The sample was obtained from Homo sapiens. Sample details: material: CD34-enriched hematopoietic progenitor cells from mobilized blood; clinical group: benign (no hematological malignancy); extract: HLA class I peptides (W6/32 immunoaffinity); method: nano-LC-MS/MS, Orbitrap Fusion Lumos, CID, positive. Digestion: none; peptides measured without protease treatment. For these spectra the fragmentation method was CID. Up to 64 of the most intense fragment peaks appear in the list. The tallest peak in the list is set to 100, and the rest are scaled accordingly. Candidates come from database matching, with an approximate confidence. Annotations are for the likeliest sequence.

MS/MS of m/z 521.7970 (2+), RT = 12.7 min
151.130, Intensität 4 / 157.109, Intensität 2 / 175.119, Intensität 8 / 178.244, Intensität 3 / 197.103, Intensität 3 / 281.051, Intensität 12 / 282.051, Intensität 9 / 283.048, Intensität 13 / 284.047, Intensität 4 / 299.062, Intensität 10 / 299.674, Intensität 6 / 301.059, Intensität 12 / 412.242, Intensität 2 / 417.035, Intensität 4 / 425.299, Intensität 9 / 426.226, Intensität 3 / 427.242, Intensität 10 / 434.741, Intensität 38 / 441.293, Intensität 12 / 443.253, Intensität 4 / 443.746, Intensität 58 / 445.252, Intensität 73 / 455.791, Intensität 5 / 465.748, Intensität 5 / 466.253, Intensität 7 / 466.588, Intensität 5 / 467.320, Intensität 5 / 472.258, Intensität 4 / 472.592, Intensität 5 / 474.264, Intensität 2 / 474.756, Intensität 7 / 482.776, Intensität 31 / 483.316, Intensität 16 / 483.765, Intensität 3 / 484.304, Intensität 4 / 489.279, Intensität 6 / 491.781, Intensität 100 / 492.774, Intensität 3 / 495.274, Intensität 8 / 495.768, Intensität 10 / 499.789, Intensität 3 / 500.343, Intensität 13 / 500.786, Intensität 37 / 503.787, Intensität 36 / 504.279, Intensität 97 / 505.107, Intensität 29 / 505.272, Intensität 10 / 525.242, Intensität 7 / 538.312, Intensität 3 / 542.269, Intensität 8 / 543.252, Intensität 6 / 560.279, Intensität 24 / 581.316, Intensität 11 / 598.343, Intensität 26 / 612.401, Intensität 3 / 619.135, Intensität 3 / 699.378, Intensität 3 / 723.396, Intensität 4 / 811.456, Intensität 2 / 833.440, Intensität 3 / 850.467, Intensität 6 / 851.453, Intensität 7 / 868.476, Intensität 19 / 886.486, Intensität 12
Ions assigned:
175.119,y(1)
445.252,y(4)
560.279,y(5)
483.316,b(4)
598.343,b(5)
299.674,b(5)^2
868.476,b(8)
434.741,b(8)^2
157.109,y(1)-H2O
427.242,y(4)-H2O
542.269,y(5)-H2O
543.252,y(5)-NH3
811.456,y(7)-H2O
197.103,b(2)-NH3
581.316,b(5)-NH3
723.396,b(7)-NH3
850.467,b(8)-H2O
851.453,b(8)-NH3
426.226,b(8)-NH3^2
Rank 1: GRLRDAAQR
P(correct): 0.90
Other contenders: n/a
Modifications: none
Elemental formula: C41H75N19O13
Explained intensity: 30%
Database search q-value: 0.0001
Protein: E3 ubiquitin-protein ligase RNF213 (RNF213, Q63HN8)
Protein positions: 4101-4109
Taxon: Homo sapiens
Residues the ladder does not order: G1-R4, A6-Q8